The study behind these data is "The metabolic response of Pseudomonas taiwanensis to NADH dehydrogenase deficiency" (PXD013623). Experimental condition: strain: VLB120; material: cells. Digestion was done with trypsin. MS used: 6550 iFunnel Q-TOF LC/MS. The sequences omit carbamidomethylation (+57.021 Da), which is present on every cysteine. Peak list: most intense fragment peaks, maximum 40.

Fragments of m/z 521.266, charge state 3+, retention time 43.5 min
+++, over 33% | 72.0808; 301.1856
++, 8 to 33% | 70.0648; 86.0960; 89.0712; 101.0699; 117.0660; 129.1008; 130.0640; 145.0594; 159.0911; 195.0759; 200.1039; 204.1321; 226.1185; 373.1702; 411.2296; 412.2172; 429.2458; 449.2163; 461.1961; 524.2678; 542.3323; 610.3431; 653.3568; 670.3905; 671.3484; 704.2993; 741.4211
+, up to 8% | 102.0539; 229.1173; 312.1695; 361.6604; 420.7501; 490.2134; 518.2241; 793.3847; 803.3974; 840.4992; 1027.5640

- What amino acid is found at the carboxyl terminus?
  Lysine (K)

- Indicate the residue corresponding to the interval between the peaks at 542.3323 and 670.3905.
  The match is glutamine (Q): gap 128.0582, residue mass 128.0586.

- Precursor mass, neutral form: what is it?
  1560.776 Da [(m/z − 1.00728) × 3].

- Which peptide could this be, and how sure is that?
  - GSVEYWVAQIQPGK: 0.99

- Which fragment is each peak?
  imm. P 70.0648; imm. V 72.0808; imm. L/I 86.0960; imm. Q 101.0699; imm. E 102.0539; a2 117.0660; y1-H2O 129.1008; b2 145.0594; imm. W 159.0911; int AQ 200.1039; y2 204.1321; b3-H2O 226.1185; int VE 229.1173; y3 301.1856; b4 373.1702; y4-NH3 412.2172; y8^2+ 420.7501; y4 429.2458; int YWV 449.2163; b5-H2O 518.2241; y5 542.3323; y6-NH3 653.3568; y6 670.3905; b6-H2O 704.2993; y7 741.4211; y8 840.4992

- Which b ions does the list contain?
  b2 and b4.

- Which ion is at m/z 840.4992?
  The signal at m/z 840.4992 corresponds to y8, namely the last 8 residues (VAQIQPGK), charge 1+.